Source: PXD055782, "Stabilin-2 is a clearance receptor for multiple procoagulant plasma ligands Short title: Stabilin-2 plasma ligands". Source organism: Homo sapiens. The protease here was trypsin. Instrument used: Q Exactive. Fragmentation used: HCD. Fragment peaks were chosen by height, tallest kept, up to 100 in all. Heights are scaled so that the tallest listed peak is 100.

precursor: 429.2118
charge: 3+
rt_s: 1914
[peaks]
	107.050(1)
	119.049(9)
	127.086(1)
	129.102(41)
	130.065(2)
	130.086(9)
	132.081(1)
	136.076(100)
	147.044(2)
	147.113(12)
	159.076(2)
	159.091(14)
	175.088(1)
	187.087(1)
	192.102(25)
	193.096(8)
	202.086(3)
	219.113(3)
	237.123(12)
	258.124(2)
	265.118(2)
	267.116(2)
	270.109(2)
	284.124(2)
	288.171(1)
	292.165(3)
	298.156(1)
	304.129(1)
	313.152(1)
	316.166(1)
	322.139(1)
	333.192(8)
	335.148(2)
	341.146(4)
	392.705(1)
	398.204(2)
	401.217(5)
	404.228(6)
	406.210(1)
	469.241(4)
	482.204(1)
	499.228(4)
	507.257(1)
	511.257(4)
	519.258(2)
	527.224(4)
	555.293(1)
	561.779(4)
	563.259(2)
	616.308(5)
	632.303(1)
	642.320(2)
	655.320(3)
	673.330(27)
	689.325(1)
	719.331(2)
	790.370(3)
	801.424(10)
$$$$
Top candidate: YTGYKGPDAWK
Confidence: 0.99
Formula: C61H84N14O17; Monoisotopic mass: 1284.6139 Da; Share of listed intensity explained: 76%; Cleavages seen: 10 of 10; Species: Homo sapiens; Neutral mass: 1284.614 Da
Fragment ions: [(129.102, "y1-18"), (130.086, "y1-17"), (136.076, "Y immonium"), (147.113, "y1"), (159.076, "internal TG"), (159.091, "W immonium"), (237.123, "a2"), (258.124, "internal AW"), (265.118, "b2"), (270.109, "internal GPD"), (284.124, "internal PDA"), (292.165, "internal YK"), (304.129, "b3-18"), (316.166, "y2-17"), (322.139, "b3"), (333.192, "y2"), (341.146, "internal GPDA"), (392.705, "y7-17(2+)"), (398.204, "internal KGPD"), (401.217, "y7(2+)"), (404.228, "y3"), (406.210, "internal GYKG"), (511.257, "y9(2+)"), (519.258, "y4"), (561.779, "y10(2+)"), (616.308, "y5"), (655.320, "y6-18"), (673.330, "y6"), (801.424, "y7")]